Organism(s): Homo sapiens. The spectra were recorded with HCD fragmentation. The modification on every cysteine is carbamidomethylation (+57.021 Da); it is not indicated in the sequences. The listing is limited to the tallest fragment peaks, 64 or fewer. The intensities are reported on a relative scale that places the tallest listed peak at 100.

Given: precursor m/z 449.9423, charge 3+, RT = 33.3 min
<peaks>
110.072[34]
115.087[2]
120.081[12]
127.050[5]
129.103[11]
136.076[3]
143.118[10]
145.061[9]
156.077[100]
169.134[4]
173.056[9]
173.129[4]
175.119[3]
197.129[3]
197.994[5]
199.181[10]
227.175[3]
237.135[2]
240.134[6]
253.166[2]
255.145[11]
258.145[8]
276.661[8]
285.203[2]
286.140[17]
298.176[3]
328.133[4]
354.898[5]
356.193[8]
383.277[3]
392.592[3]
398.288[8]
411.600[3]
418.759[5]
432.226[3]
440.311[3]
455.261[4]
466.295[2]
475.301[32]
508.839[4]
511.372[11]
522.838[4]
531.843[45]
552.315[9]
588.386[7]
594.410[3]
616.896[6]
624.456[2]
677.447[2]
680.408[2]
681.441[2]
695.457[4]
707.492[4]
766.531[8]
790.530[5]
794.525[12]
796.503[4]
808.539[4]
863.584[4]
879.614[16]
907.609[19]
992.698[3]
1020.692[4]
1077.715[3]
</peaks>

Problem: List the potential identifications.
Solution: DGLIIRKPVTVH [0.99]

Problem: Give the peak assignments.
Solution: immonium H at 110.07, a2 at 145.06, y1 at 156.08, int(PV-CO) at 169.13, b2 at 173.06, int(PV) at 197.13, int(LI-CO) at 199.18, int(LI) at 227.18, y2-H2O at 237.14, y2 at 255.15, a3 at 258.15, y5++ at 276.66, int(RK) at 285.20, b3 at 286.14, int(PVT) at 298.18, y9+++ at 354.90, y3 at 356.19, int(IIR) at 383.28, y10+++ at 392.59, int(IRK) at 398.29, y11+++ at 411.60, y7++ at 418.76, y4 at 455.26, y8-H2O++ at 466.30, y8++ at 475.30, int(IIRK) at 511.37, y9-H2O++ at 522.84, y9++ at 531.84, y5 at 552.32, y10++ at 588.39, y11++ at 616.90, y6 at 680.41, b7 at 796.50